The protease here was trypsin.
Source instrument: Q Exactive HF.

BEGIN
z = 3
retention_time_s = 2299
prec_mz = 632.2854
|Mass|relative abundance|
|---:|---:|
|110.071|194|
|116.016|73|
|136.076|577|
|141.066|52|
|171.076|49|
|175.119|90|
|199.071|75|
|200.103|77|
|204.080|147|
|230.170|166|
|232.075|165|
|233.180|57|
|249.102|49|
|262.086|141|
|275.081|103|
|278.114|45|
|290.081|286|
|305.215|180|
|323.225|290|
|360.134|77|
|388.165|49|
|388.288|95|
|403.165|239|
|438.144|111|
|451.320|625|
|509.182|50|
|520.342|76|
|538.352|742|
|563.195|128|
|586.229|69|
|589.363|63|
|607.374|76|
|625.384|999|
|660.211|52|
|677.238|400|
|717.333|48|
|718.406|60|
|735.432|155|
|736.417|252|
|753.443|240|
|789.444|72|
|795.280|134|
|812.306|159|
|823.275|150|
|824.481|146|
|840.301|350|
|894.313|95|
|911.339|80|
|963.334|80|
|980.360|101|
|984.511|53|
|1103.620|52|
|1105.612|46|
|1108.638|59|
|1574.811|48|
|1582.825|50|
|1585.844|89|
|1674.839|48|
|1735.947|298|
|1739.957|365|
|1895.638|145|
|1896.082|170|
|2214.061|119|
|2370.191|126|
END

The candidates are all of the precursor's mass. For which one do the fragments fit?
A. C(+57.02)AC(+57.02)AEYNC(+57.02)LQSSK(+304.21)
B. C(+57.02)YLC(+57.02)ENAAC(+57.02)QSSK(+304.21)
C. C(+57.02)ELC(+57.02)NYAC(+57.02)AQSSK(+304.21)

C(+57.02)ELC(+57.02)NYAC(+57.02)AQSSK(+304.21), candidate C.

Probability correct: 99%
Explained peaks: [(136.076, "immonium Y"), (200.103, "internal AQ"), (204.080, "internal AC(+57.02)-CO"), (232.075, "internal AC(+57.02)"), (262.086, "a2"), (275.081, "internal C(+57.02)N"), (278.114, "internal NY"), (290.081, "b2"), (305.215, "whole tag"), (360.134, "internal C(+57.02)AQ"), (388.165, "internal LC(+57.02)N"), (403.165, "b3"), (438.144, "internal C(+57.02)NY"), (451.320, "y1"), (509.182, "internal C(+57.02)NYA"), (520.342, "y2-H2O"), (538.352, "y2"), (563.195, "b4"), (607.374, "y3-H2O"), (625.384, "y3"), (660.211, "b5-NH3"), (677.238, "b5"), (735.432, "y4-H2O"), (736.417, "y4-NH3"), (753.443, "y4"), (812.306, "a6"), (823.275, "b6-NH3"), (824.481, "y5"), (840.301, "b6"), (894.313, "b7-NH3"), (911.339, "b7"), (984.511, "y6")]